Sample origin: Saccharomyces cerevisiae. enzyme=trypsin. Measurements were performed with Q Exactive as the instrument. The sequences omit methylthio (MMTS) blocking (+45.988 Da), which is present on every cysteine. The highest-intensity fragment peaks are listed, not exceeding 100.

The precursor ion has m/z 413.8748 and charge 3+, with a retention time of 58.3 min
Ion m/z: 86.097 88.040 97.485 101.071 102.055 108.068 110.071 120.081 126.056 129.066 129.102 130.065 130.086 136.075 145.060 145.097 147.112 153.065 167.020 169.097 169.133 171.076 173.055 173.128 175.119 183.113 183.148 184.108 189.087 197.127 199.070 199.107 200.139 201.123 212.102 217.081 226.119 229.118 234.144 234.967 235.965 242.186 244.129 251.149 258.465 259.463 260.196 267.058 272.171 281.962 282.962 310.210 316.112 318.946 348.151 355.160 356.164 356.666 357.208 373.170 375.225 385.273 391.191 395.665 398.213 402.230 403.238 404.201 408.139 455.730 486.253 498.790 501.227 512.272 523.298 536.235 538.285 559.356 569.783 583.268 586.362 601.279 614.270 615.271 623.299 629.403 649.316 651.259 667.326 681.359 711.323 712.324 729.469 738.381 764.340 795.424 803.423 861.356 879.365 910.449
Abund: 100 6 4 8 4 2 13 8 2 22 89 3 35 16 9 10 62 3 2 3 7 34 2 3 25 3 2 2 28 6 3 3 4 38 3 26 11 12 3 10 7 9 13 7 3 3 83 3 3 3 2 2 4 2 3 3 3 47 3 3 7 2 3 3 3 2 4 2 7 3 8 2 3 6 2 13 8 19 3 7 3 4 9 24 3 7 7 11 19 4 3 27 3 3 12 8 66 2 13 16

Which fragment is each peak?
ion	m/z
y(1) +K	147.112
y(2) +I	260.196
y(3) +D	375.225
y(4) +Y	538.285
y(5) +E	667.326
y(6) +K	795.424
y(6) 2+	398.213
y(7) +D	910.449
y(7) 2+	455.730
y(8) 2+ +L	512.272
y(9) 2+ +D	569.783
b(2) +TD	217.081
y(1)-H2O	129.102
y(1)-NH3	130.086
y(2)-H2O	242.186
y(5)-H2O	649.316
b(2)-H2O	199.070
a(2)	189.087
internal DKE-H2O	355.160
internal DKE	373.170
internal EYD	408.139
internal LDKE	486.253
internal DKEY	536.235
imm. L/I	86.097
imm. D	88.040
imm. E	102.055
imm. Y	136.075

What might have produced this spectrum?
TDLDKEYDIK, probability 99%

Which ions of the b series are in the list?
b2.

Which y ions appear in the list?
y1, y2, y3, y4, y5, y6, y7, y8 and y9.

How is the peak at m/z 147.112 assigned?
Peak m/z 147.112 -> y(1): the last residue (K), charge 1+.